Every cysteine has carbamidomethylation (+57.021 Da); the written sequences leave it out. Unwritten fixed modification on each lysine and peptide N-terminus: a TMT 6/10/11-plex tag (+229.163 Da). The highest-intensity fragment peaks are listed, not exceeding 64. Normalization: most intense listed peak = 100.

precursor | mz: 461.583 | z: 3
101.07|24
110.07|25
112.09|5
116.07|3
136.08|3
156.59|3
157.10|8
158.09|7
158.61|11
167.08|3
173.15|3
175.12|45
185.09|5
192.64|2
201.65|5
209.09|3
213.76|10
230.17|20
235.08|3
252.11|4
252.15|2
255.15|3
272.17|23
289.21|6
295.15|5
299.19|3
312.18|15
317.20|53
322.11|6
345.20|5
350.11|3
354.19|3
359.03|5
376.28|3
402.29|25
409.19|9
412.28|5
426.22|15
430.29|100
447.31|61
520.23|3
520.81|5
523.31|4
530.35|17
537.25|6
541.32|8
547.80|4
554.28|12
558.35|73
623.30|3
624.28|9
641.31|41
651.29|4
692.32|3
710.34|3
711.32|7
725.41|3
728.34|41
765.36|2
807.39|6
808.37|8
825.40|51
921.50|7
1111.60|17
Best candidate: SLQPSSQNHR (confidence 99%)
Molecular formula: C54[13C]4H96N19[15N]O19
Calculated monoisotopic mass: 1381.7265 Da
Intensity explained: 77%
Cleavages seen: 9 of 9
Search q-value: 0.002
Protein: A-kinase anchor protein 11 (AKAP11, Q9UKA4)
Residues the ladder does not order: none
What each peak is:
imm(Q)	101.07
imm(H)	110.07
imm(R-NH3)	112.09
y2++	156.59
internal-PS-CO	157.10
y1-NH3	158.09
internal-PS-H2O	167.08
y1	175.12
internal-PS	185.09
cleaved tag	230.17
internal-NH	252.11
a1	289.21
y2-NH3	295.15
y2	312.18
b1	317.20
a2	402.29
y3-NH3	409.19
b2-H2O	412.28
y3	426.22
b2	430.29
a3	530.35
y4-NH3	537.25
b3-NH3	541.32
y4	554.28
b3	558.35
y5-H2O	623.30
y5-NH3	624.28
y5	641.31
internal-PSSQNH	651.29
y6-H2O	710.34
y6-NH3	711.32
b5-NH3	725.41
y6	728.34
y7-H2O	807.39
y7-NH3	808.37
y7	825.40

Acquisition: The sample was prepared from Homo sapiens. The protease used was trypsin. For these measurements the instrument was Q Exactive HF-X. The software merged each recognised isotope cluster into one peak at charge 1.